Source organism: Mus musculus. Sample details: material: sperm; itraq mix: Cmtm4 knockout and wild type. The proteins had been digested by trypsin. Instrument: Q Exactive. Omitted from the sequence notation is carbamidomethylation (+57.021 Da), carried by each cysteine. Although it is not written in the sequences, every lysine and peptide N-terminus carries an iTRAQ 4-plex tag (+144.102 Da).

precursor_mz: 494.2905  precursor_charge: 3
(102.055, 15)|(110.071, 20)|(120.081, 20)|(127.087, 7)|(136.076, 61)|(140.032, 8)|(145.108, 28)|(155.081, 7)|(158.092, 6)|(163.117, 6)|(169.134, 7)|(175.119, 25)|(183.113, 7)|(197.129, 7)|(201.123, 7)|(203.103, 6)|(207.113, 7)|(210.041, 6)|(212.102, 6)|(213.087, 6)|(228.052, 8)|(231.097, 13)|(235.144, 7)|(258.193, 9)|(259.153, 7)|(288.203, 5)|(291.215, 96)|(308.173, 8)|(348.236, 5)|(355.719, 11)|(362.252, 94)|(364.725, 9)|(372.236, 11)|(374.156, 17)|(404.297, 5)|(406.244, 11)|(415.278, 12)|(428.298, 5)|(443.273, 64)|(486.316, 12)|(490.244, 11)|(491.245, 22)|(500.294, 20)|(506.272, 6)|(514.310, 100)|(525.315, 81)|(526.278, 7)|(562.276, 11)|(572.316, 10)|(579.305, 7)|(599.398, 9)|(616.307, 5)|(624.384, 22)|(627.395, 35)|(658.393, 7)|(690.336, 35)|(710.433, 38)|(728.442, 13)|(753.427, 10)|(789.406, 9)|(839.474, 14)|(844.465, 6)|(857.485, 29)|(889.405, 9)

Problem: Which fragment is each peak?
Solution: {"102.055": "imm E", "136.076": "imm Y", "145.108": "whole tag", "203.103": "TE-CO internal", "213.087": "TE-H2O internal", "231.097": "TE internal", "258.193": "b1", "291.215": "y1", "362.252": "y2", "415.278": "a3", "443.273": "b3", "486.316": "a4", "514.310": "b4", "525.315": "y3", "599.398": "a5", "624.384": "y4", "627.395": "b5", "710.433": "b6-H2O", "728.442": "b6", "753.427": "y5", "839.474": "b7-H2O", "857.485": "b7"}

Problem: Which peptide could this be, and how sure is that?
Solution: LGQALTEVYAK
Certainty: near certain, 99%

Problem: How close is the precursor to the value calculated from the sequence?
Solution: The calculated m/z comes out at 494.2920, for an error of -3.0 ppm.

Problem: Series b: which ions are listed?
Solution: b1, b3, b4, b5, b6 and b7.

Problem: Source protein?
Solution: Vigilin (Hdlbp, Q8VDJ3), residues 350 to 360.